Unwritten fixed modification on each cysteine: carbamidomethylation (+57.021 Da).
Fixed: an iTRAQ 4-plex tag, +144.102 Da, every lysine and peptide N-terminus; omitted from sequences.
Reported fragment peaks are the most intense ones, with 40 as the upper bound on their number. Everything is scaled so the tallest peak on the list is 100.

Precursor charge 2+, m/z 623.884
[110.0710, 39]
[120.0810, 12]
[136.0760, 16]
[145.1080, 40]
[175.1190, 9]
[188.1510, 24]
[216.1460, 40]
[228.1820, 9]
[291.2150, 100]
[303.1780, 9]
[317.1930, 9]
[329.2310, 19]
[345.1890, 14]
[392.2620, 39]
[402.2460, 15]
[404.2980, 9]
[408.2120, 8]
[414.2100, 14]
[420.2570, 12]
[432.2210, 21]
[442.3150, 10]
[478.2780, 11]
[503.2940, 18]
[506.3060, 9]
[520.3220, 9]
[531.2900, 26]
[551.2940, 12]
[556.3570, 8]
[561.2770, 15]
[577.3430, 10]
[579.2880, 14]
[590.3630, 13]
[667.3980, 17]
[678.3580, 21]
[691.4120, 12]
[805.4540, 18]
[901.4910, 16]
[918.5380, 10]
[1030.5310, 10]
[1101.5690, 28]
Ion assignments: tag ion 145.1080, a1 188.1510, b1 216.1460, y1 291.2150, b2 329.2310, y2-H2O 402.2460, y2 420.2570, b3 442.3150, b4 556.3570, y4 590.3630, y5 691.4120, y6 805.4540, y7 918.5380
ID: ALLNTGLEK - near certain, 99%
Chemical formula: C50[13C]6H99N13[15N]2O16
Monoisotopic mass: 1245.7536 Da
Source protein: Spermatogenesis-associated protein 20 (Spata20, Q80YT5)
Location: 483-491
Organism: Mus musculus

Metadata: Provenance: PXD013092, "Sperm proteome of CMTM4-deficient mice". The sample was sourced from Mus musculus. Sample conditions: material: sperm; itraq mix: Cmtm4 knockout and wild type. Protease: trypsin. Spectra were acquired on Q Exactive.